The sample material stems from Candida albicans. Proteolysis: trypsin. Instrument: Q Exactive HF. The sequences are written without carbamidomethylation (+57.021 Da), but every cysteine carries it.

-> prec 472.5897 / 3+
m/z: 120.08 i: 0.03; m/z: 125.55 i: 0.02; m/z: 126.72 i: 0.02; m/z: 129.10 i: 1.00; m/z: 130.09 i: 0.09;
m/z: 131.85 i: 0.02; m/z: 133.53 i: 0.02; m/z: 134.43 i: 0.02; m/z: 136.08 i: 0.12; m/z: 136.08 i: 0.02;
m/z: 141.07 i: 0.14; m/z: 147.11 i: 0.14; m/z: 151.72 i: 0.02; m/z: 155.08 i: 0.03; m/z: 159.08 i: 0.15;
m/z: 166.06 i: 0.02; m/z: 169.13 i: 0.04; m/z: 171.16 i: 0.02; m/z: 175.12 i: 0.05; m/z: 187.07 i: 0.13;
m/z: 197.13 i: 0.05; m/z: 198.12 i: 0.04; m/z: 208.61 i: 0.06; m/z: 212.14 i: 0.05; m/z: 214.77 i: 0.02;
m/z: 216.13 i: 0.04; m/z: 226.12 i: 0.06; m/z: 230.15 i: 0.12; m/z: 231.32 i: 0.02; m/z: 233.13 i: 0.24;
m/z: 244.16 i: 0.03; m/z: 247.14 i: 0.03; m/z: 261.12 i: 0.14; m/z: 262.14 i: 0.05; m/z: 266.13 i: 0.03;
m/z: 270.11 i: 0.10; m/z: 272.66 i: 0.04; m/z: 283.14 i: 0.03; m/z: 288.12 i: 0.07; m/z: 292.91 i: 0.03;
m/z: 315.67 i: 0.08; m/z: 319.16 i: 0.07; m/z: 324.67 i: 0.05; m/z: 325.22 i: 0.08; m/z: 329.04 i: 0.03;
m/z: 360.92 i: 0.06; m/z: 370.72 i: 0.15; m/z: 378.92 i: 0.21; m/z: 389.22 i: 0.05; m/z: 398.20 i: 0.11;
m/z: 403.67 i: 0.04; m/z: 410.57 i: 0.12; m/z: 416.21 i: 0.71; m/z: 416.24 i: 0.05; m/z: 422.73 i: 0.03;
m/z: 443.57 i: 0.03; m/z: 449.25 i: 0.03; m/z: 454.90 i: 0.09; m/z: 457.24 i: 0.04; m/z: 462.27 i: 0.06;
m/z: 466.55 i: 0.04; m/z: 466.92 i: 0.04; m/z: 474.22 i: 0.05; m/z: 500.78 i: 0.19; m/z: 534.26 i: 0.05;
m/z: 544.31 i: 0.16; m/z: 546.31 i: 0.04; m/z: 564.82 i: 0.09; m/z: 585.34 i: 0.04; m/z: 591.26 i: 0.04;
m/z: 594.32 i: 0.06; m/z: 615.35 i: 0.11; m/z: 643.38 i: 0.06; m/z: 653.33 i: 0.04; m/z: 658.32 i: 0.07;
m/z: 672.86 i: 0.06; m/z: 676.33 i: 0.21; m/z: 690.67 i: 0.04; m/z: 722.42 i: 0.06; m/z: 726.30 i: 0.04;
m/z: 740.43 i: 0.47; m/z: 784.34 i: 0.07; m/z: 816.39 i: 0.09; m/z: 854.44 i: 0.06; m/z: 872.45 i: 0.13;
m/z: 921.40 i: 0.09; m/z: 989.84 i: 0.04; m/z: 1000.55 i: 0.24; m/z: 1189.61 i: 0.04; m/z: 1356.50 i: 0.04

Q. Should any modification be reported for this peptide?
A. None to report.

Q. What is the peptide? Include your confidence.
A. ADTKPYPVKPGDK - 0.99

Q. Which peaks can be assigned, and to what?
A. 129.10 (y1-H2O), 130.09 (y1-NH3), 136.08 (imm Y), 147.11 (y1), 155.08 (int. PG), 159.08 (a2), 169.13 (int. PV-CO), 187.07 (b2), 197.13 (int. PV), 208.61 (b4++), 212.14 (int. TK-H2O), 230.15 (int. TK), 233.13 (int. PY-CO), 261.12 (int. PY), 262.14 (y2), 270.11 (b3-H2O), 272.66 (y5++), 288.12 (b3), 319.16 (y3), 325.22 (int. PVK), 370.72 (y7++), 389.22 (int. KPY), 398.20 (b4-H2O), 410.57 (y11+++), 416.21 (b4), 457.24 (int. PYPV), 500.78 (b9++), 544.31 (y5), 564.82 (y10++), 585.34 (int. PYPVK), 594.32 (int. PVKPGD), 615.35 (y11++), 643.38 (y6), 658.32 (b6-H2O), 672.86 (y12++), 676.33 (b6), 722.42 (y7-H2O), 740.43 (y7), 854.44 (b8-H2O), 872.45 (b8), 1000.55 (b9)